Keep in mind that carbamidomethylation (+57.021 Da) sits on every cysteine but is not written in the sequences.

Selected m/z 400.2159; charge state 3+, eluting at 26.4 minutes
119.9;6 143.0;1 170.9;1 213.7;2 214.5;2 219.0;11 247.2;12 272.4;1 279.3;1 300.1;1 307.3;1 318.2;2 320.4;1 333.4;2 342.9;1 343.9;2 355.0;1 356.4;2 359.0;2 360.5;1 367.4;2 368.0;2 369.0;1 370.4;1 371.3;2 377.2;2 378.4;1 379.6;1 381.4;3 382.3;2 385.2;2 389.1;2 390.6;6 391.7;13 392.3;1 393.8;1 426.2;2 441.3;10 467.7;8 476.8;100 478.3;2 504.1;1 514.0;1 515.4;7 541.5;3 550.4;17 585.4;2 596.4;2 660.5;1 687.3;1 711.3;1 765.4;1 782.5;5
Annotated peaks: 782.5 y8 | 391.7 y8^2+ | 441.3 y9^2+ +V | 476.8 y10^2+ +A | 550.4 y11^2+ +F | 247.2 b2 +VF | 467.7 y10-H2O^2+ | 541.5 y11-H2O^2+ | 219.0 a2 | 119.9 imm(F)
ID: VFAVADGLGGHR
Posterior probability: 0.99
Error: +0.3 ppm
Explained intensity: 71%
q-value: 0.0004
Taxon: Acetobacterium wieringae
Measured neutral mass: 1197.626 Da
Cleavage: one end was not made by the enzyme
Residues whose order the peaks leave open: A5-R12

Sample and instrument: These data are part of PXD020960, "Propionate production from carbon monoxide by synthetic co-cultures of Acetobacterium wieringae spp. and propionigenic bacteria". Species listed for the study: Acetobacterium wieringae and Anaerotignum neopropionicum DSM 3847. Recorded for this sample: strain: Acetobacterium wieringae strain JM + Anaerotignum neopropionicum DSM 3847; material: cell pellet; treatment: carbon monoxide with 20 mM acetate; medium: basal medium with 1 mM formate, 0.1 g/L yeast extract, 20 mM acetate, CO/N2/CO2 (50:30:20) headspace; time: day 15; extract: SDS lysate, in-gel trypsin digest; fraction: gel slice 3. The enzyme used for digestion was trypsin. MS instrument: LTQ Orbitrap | fragmentation: CID. The fragment scans are low resolution (about ±0.5 m/z).